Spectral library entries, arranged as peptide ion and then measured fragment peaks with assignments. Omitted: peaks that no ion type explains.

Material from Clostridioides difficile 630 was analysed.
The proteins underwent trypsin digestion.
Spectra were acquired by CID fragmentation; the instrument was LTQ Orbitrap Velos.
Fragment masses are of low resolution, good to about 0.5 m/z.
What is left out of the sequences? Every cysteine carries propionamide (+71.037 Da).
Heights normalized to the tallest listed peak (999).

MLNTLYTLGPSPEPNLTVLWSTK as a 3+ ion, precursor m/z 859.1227
521.37	31	y4
555.31	34	b5-H2O
573.39	33	b5
580.02	131	y10²⁺
634.40	49	y5
693.10	177	y12²⁺
718.41	49	b6-H2O
736.46	91	b6 or y13²⁺
785.22	191	y14²⁺
813.76	999	y15²⁺
834.51	69	y7
835.50	42	y7 13C
837.47	59	b7
870.39	112	y16²⁺
920.80	920	y17²⁺
932.49	193	b8-H2O
947.64	32	y8
950.49	408	b8
951.51	164	b8 13C
971.94	90	b18²⁺
1002.39	344	y18²⁺
1007.56	105	b9
1008.64	36	b9 13C
1028.30	135	b19²⁺
1058.77	66	y19²⁺
1121.42	170	b20²⁺
1158.73	148	y10
1159.79	71	y10 13C
1166.38	99	y21²⁺
1191.54	54	b11
1192.63	36	b11 13C
1384.80	46	y12
1385.89	36	y12 13C
1417.95	62	b13
Posterior probability: 99%

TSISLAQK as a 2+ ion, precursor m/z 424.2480
147.11	24	y1
161.10	88	a2
189.02	240	b2
275.18	22	y2
284.11	213	b3-H2O
302.15	39	b3
330.27	120	y6²⁺
346.21	78	y3
389.23	37	b4
415.26	999	precursor-H2O²⁺
459.31	79	y4
484.30	41	b5-H2O
502.34	25	b5
546.35	674	y5
547.44	58	y5 13C
659.42	973	y6
660.42	107	y6 13C
683.30	28	b7-H2O
701.26	42	b7
702.35	10	b7 13C
746.44	65	y7
Posterior probability: 99%